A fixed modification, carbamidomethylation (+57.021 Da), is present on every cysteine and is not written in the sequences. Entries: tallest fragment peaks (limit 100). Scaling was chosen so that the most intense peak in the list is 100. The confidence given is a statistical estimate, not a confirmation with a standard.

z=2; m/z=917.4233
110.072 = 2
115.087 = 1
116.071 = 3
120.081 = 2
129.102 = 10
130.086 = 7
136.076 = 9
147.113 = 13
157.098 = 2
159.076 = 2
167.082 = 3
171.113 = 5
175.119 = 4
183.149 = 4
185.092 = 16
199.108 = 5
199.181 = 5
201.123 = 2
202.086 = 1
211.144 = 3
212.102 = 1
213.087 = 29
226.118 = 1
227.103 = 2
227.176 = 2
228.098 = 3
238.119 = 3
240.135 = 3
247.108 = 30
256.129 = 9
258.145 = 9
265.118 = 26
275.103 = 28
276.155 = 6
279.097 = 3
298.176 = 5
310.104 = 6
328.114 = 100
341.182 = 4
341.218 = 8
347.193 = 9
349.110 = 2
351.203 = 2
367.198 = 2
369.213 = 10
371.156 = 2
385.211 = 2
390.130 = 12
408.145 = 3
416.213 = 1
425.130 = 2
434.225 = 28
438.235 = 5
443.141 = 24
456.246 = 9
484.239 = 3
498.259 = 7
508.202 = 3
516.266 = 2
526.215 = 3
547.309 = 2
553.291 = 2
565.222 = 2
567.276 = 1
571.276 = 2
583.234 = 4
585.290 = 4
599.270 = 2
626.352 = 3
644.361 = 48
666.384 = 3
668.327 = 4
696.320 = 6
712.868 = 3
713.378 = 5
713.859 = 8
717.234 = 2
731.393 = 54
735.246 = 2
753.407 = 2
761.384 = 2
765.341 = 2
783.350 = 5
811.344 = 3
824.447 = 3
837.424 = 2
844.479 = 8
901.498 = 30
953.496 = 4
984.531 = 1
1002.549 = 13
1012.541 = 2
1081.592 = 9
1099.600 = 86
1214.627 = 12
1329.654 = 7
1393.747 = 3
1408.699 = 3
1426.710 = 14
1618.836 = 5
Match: EYDPDDPTGISPISAEK
Confidence: 0.99
Formula: C79H120N18O32; Theoretical neutral mass: 1832.8316 Da; Intensity explained: 82%; Bonds covered: 14 of 16; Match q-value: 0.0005; Precursor neutral mass: 1832.832 Da
Fragment assignments:
147.113 y1
276.155 y2
347.193 y3
434.225 y4
547.309 y5
644.361 y6
731.393 y7
844.479 y8
901.498 y9
1002.549 y10
1099.600 y11
1214.627 y12
1329.654 y13
1426.710 y14
713.859 y14²⁺
735.246 b6
129.102 y1-H2O
130.086 y1-NH3
258.145 y2-H2O
416.213 y4-H2O
626.352 y6-H2O
713.378 y7-H2O
984.531 y10-H2O
1081.592 y11-H2O
1408.699 y14-H2O
275.103 b2-H2O
390.130 b3-H2O
717.234 b6-H2O
265.118 a2
157.098 int(SP-CO)
159.076 int(TG)
167.082 int(SP-H2O)
171.113 int(GI)
183.149 int(PI-CO)
185.092 int(SP)
199.108 int(PT)
201.123 int(IS)
211.144 int(PI)
213.087 int(DP)
238.119 int(PTG-H2O)
256.129 int(PTG)
279.097 int(YD)
298.176 int(ISP)
328.114 int(DPD)
369.213 int(PTGI)
371.156 int(DPTG)
385.211 int(SPIS)
443.141 int(DPDD)
456.246 int(PTGIS)
498.259 int(PISAE)
526.215 int(PDDPT)
583.234 int(PDDPTG)
136.076 imm(Y)

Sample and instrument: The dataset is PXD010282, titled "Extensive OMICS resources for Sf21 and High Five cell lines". Species in the dataset: Spodoptera frugiperda and Trichoplusia ni. Digestion protease: trypsin. Fragments with a clear isotope pattern were recalculated as singly charged ions.